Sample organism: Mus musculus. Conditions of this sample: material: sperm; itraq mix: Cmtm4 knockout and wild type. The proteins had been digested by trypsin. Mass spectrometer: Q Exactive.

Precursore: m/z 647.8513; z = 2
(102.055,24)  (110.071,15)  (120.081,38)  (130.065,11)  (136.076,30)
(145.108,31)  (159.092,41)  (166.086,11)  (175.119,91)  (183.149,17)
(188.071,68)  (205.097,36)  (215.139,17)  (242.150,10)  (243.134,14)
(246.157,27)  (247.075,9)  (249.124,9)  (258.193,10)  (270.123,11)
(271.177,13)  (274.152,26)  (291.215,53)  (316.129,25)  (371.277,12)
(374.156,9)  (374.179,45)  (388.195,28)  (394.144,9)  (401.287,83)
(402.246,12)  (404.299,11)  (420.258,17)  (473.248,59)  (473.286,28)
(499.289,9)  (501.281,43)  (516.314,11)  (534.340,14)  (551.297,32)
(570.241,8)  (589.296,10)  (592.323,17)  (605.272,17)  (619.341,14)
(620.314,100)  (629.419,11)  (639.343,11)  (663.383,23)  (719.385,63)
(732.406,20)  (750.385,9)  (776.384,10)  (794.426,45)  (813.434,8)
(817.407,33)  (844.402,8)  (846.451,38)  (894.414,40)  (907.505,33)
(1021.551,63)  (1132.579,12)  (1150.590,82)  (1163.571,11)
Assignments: y1 175.119, y3 401.287, y4 516.314, y6 794.426, y7 907.505, y8 1021.551, b1 274.152, b2 388.195, b3 501.281, b6 894.414, y2-NH3 271.177, y4-NH3 499.289, a1 246.157, a3 473.286, prec-NH3²⁺ 639.343, internal FMD 394.144, imm(E) 102.055, imm(F) 120.081, intact tag 145.108
ID: (itraq4)-ENLFMDLLR
Match probability: 99%
Next best: none
Bonds covered: 6 of 8; Residues the ladder does not order: F4-M5